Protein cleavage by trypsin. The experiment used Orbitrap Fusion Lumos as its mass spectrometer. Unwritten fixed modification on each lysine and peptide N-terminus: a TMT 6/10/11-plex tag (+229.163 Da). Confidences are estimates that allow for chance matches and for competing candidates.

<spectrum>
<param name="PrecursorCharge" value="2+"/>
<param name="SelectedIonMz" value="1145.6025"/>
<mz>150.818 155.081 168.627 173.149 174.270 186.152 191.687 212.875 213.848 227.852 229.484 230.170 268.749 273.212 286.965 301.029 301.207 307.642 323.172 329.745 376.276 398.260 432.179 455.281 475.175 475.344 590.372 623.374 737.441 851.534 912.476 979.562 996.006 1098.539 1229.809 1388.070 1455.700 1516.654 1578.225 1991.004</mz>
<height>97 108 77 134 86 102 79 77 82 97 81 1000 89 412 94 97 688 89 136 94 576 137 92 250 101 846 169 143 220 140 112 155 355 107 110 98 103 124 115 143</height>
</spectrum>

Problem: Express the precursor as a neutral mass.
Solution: Computed: 2289.190 Da. Method: (m/z − 1.00728) × 2.

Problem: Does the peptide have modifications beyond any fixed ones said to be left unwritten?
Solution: The answer is no.

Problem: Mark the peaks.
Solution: 376.276 (y1) | 475.344 (y2) | 590.372 (y3) | 737.441 (y4) | 979.562 (y6) | 301.207 (b1) | 398.260 (b2) | 455.281 (b3) | 623.374 (b5) | 273.212 (a1) | 155.081 (internal-PG) | 323.172 (internal-PGPA) | 230.170 (intact tag)

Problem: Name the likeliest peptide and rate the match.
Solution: APGPASGGSGEVDELFDVK 99%

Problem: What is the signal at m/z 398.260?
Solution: m/z: 398.260 | Ion: b2 | Description: the first 2 residues (AP), charge 1+

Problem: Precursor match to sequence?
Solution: The calculated value is m/z 1145.6020, and the resulting error is +0.4 ppm.

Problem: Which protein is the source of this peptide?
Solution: Coatomer subunit epsilon (COPE, A0A8C0TIL2), residues 5 to 23.

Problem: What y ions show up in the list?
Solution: y1, y2, y3, y4 and y6.